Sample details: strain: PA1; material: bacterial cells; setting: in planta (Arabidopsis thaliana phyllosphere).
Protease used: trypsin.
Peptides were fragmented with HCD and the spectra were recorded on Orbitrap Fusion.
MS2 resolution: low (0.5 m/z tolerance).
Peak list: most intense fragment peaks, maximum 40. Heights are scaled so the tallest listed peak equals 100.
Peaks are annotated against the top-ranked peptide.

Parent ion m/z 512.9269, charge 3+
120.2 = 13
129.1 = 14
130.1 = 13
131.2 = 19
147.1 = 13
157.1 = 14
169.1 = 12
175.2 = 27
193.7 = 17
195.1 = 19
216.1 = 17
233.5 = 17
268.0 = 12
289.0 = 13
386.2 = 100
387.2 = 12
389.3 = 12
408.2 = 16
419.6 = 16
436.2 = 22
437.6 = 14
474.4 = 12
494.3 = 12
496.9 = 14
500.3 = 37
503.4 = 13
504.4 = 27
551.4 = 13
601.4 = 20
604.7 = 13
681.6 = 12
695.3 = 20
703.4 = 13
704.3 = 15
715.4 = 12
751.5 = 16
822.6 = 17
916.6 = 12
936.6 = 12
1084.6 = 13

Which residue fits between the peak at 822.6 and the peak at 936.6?
The peaks are 114.0 apart, matching asparagine (N) with residue mass 114.0.

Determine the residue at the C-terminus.
Arginine, R.

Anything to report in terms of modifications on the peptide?
No, there is none to report.

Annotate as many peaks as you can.
120.2 imm. F, 157.1 y1-H2O, 175.2 y1, 193.7 y3++, 386.2 y3, 387.2 y3 isotope, 436.2 b4, 500.3 y4, 551.4 y10++, 601.4 y5, 715.4 y6, 751.5 b7, 822.6 b8, 936.6 b9, 1084.6 y10-NH3

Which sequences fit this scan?
LQGHPAFANTNPNR
Match confidence: 99%
Could also be: none